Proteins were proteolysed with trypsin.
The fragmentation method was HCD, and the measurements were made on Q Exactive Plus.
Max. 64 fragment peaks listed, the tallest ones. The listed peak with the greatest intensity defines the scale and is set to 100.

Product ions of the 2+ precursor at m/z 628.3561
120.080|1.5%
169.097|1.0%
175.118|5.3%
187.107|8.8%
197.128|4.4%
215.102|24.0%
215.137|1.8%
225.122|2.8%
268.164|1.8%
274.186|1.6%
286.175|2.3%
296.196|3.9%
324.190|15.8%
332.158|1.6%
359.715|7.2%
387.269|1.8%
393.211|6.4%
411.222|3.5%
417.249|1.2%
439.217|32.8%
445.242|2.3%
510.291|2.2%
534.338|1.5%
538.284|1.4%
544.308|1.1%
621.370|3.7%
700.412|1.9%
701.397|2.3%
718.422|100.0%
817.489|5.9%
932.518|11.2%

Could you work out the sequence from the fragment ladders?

The precursor at m/z 628.3561 with charge 2+ has a neutral mass of 1254.698 Da.

y fragments, read from the C-terminus, starting with one water and one proton (19.018):
y1 175.118: +156.100 = R
y2 274.186: +99.068 = V
y3 387.269: +113.083 = L/I
y4 534.338: +147.069 = F
y5 621.370: +87.032 = S
y6 718.422: +97.052 = P
y7 817.489: +99.067 = V
y8 932.518: +115.029 = D
From the final y ion to the full peptide (MH+): 323.19 = unidentified residues

Series: b; read from: N-terminus; start: a proton (1.007):
b(n) 225.122: +224.115 = unidentified residues
b(n) 324.190: +99.068 = V
b(n) 439.217: +115.027 = D
b(n) 538.284: +99.067 = V

That gives <gap 224.115>VDVPSFLVR; these steps do not settle the rest. L stands for leucine or isoleucine, which have the same mass.

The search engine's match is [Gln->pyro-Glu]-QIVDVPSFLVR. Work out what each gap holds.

[Gln->pyro-Glu]-QI weighs 224.116, for the gap of 224.115.
Whole peptide: calculated 1254.697 Da, measured 1254.698.

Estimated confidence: secure
Annotation:
| m/z | ion |
|---|---|
| 718.422 | y6 |
| 439.217 | b4 |
| 215.102 | int. VD |
| 324.190 | b3 |
| 932.518 | y8 |
| 187.107 | int. VD-CO |
| 359.715 | y6²⁺ |
| 817.489 | y7 |
| 175.118 | y1 |
| 197.128 | a2 |
| 296.196 | a3 |
| 621.370 | y5 |
| 411.222 | a4 |
| 225.122 | b2 |
| 701.397 | y6-NH3 |
| 445.242 | int. PSFL |
| 510.291 | a5 |
| 700.412 | y6-H2O |
| 387.269 | y3 |
| 332.158 | int. PSF |
| 274.186 | y2 |
| 534.338 | y4 |
| 120.080 | F immonium |
| 538.284 | b5 |
| 544.308 | int. PSFLV |